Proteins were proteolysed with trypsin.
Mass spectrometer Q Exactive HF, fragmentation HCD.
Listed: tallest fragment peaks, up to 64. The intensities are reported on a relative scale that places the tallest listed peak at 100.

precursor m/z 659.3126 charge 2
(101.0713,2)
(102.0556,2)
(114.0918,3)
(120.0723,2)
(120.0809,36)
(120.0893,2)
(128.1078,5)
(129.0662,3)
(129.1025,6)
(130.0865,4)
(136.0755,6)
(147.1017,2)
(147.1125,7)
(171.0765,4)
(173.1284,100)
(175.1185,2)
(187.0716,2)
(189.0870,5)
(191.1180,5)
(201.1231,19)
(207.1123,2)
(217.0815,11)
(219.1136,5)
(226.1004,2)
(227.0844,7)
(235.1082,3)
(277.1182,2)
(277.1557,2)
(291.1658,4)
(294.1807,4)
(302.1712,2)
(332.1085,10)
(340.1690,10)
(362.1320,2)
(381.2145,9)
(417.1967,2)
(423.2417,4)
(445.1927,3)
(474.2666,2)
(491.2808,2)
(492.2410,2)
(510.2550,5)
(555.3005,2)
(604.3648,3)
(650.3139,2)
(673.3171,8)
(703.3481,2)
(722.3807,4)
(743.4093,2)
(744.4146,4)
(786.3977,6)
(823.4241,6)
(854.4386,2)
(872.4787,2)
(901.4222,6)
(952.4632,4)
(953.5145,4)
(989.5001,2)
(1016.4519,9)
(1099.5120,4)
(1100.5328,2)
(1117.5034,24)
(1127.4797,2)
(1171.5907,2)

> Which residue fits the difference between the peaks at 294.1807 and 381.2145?
The gap amounts to 87.0338; the matching residue is serine (S) at residue mass 87.0320.

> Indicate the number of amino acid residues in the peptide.
The peptide is 11 residues long.

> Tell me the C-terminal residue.
Lysine, i.e. K.

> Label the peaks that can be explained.
y1 = 147.1125; y2 = 294.1807; y3 = 381.2145; y4 = 510.2550; y5 = 673.3171; y6 = 786.3977; y7 = 901.4222; y8 = 1016.4519; y9 = 1117.5034; b2 = 201.1231; b3 = 302.1712; b4 = 417.1967; y1-18 = 129.1025; y1-17 = 130.0865; y2-17 = 277.1557; y4-18 = 492.2410; a2 = 173.1284; precursor-18^2 = 650.3139; int(TD-28) = 189.0870; int(SF-28) = 207.1123; int(TD) = 217.0815; int(SF) = 235.1082; int(TDD) = 332.1085; int(ITDD) = 445.1927; E immonium = 102.0556; F immonium = 120.0809; Y immonium = 136.0755

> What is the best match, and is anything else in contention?
SITDDLYESFK [secure, 99%]

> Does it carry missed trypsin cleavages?
Zero missed sites.